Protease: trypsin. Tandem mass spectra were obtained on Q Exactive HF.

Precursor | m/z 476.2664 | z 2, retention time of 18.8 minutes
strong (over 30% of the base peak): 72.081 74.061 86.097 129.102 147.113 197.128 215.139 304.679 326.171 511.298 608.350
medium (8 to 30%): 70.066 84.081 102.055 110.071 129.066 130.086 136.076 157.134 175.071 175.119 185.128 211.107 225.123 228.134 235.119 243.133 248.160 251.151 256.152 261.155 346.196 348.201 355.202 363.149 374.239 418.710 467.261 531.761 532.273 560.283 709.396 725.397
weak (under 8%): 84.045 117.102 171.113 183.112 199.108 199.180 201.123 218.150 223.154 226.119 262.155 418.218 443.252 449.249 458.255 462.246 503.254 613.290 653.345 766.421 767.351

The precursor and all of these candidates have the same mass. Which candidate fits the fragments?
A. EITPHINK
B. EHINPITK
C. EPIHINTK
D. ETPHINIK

A. Matching b and y ions: 11 for A, 2 for B, 2 for C and 2 for D.

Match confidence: 99%
Assignments: 215.139: a2; 608.350: y5; 86.097: immonium L/I; 129.102: y1-H2O; 304.679: y5^2; 74.061: immonium T; 511.298: y4; 326.171: b3-H2O; 147.113: y1; 84.081: immonium K-NH3; 467.261: parent-H2O^2; 235.119: int(PH); 709.396: y6; 261.155: y2; 243.133: b2; 70.066: immonium P; 374.239: y3; 130.086: y1-NH3; 256.152: y4^2; 102.055: a1; 251.151: int(HI); 228.134: int(IN); 560.283: b5-H2O; 225.123: b2-H2O; 355.202: y6^2; 348.201: int(PHI); 110.071: immonium H; 346.196: b6^2; 223.154: int(HI-CO); 462.246: int(PHIN); 84.045: immonium E-H2O; 171.113: int(TP-CO); 199.108: int(TP); 449.249: int(ITPH)